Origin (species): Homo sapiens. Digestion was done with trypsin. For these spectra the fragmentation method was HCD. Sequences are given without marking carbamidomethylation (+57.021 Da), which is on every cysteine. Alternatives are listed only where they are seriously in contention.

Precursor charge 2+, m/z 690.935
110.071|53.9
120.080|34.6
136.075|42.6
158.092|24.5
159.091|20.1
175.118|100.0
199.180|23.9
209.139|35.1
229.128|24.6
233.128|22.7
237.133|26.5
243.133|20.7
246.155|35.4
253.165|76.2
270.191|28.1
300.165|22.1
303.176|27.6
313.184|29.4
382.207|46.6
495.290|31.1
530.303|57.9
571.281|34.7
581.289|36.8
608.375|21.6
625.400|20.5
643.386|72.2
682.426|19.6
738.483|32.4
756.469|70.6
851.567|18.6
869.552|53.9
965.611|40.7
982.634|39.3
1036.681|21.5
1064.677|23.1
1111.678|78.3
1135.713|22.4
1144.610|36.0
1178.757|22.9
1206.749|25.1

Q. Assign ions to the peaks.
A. 175.118 y1 +R | 246.155 y2 +A | 530.303 y6 | 643.386 y7 +I | 756.469 y8 +I | 869.552 y9 +L | 982.634 y10 +L | 1111.678 y11 +E | 270.191 b2 +LR | 625.400 b5 +ELL | 738.483 b6 +I | 851.567 b7 +I | 965.611 b9 +GG | 1064.677 b10 +V | 1135.713 b11 +A | 1206.749 b12 +A | 158.092 y1-NH3 | 229.128 y2-NH3 | 300.165 y3-NH3 | 253.165 b2-NH3 | 382.207 b3-NH3 | 495.290 b4-NH3 | 608.375 b5-NH3 | 1036.681 a10 | 1178.757 a12 | 682.426 prec-NH3²⁺ | 243.133 internal-EL

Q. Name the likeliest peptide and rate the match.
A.
1. LRELLIIGGVAAR (almost certain, 99%)